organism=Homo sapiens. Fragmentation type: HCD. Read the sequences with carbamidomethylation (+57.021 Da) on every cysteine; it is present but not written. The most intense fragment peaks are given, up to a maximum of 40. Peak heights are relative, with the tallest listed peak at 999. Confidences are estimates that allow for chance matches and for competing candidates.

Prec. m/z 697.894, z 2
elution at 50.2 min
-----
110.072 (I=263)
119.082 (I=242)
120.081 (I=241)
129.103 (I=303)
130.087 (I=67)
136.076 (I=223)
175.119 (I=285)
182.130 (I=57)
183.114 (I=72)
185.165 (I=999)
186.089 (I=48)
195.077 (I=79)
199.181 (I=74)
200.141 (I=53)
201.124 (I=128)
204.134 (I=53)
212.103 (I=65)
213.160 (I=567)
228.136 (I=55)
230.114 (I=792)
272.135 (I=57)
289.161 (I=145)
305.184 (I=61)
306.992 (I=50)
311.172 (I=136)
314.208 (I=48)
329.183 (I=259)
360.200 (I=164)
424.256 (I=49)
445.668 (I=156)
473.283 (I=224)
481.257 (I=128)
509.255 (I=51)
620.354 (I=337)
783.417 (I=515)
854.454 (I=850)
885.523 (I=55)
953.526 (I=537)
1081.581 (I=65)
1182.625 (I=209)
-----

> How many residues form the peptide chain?
Residues: 12.

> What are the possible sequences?
LVTQVAYFLANR - 99%

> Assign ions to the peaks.
175.12 y1; 289.16 y2; 360.20 y3; 473.28 y4; 620.35 y5; 783.42 y6; 854.45 y7; 953.53 y8; 1081.58 y9; 1182.63 y10; 213.16 b2; 314.21 b3; 272.14 y2-17; 424.26 b4-18; 185.17 a2; 183.11 internal VT-18; 186.09 internal AN; 200.14 internal QV-28; 201.12 internal VT; 212.10 internal TQ-18; 228.14 internal QV; 230.11 internal TQ; 311.17 internal VTQ-18; 329.18 internal VTQ; 120.08 Imm-F; 136.08 Imm-Y

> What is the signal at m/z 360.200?
The ion y3 gives the peak at m/z 360.200; it corresponds to the last 3 residues (ANR), charge 1+.

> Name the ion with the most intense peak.
m/z 185.165 is a2: the first 2 residues (LV), charge 1+, minus CO.